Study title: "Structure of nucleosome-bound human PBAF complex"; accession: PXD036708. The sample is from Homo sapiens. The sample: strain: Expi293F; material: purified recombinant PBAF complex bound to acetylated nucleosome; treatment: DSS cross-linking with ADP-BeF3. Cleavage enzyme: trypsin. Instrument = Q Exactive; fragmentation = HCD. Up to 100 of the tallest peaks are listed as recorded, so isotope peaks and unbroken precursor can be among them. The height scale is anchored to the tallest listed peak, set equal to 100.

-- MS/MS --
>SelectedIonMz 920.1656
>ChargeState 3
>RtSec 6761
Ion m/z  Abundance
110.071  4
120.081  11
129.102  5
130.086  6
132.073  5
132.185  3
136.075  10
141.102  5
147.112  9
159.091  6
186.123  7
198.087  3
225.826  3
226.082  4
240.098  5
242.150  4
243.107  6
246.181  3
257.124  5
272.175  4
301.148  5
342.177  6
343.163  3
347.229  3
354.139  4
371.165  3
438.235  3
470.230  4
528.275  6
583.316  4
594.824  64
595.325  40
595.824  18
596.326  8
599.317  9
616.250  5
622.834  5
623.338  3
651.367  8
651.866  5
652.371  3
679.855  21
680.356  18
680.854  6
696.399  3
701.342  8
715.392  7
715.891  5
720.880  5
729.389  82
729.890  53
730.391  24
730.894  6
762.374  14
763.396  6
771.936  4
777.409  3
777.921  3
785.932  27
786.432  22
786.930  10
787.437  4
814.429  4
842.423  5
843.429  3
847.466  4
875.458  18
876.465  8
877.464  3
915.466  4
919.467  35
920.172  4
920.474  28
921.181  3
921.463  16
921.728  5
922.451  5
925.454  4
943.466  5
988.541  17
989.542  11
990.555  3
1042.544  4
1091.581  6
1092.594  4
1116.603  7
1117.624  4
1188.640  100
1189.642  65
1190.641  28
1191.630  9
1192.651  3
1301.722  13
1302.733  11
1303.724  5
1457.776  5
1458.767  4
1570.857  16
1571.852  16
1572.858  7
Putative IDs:
1) K[Carbamidomethyl]DQVAYLIQQNVIPPFC[Carbamidomethyl]NLLTVK (0.70)
2) [Carbamidomethyl]-KDQVAYLIQQNVIPPFC[Carbamidomethyl]NLLTVK (0.10)
3) KD[Carbamidomethyl]QVAYLIQQNVIPPFC[Carbamidomethyl]NLLTVK (0.05)
Source protein: Importin subunit alpha-3 (KPNA4, O00629)
Protein positions: 401-423
Fragment ions, taking the likeliest candidate:
120.081 → imm. F
129.102 → y1-18
130.086 → y1-17
136.075 → imm. Y
147.112 → y1
242.150 → IQ internal
243.107 → QN internal
246.181 → y2
257.124 → QQ internal
301.148 → b2
342.177 → QNV internal
343.163 → DQV internal
347.229 → y3
371.165 → QQN internal
438.235 → b7^2
528.275 → b4
594.824 → y10^2
595.325 → y10^2 iso1
595.824 → y10^2 iso2
596.326 → y10^2 iso3
599.317 → b5
616.250 → PPFC[Carbamidomethyl]N internal
622.834 → b10^2
623.338 → b10^2 iso1
651.367 → y11^2
651.866 → y11^2 iso1
652.371 → y11^2 iso2
679.855 → b11^2
680.356 → b11^2 iso1
680.854 → b11^2 iso2
720.880 → b12-17^2
729.389 → b12^2
729.890 → b12^2 iso1
730.391 → b12^2 iso2
730.894 → b12^2 iso3
762.374 → b6
777.409 → b13-17^2
785.932 → b13^2
786.432 → b13^2 iso1
786.930 → b13^2 iso2
787.437 → b13^2 iso3
847.466 → y7
875.458 → b7
876.465 → b7 iso1
877.464 → b7 iso2
920.172 → parent^3
988.541 → b8
989.542 → b8 iso1
1091.581 → y9
1116.603 → b9
1188.640 → y10
1189.642 → y10 iso1
1190.641 → y10 iso2
1301.722 → y11
1302.733 → y11 iso1
1457.776 → b12
1570.857 → b13
1571.852 → b13 iso1
1572.858 → b13 iso2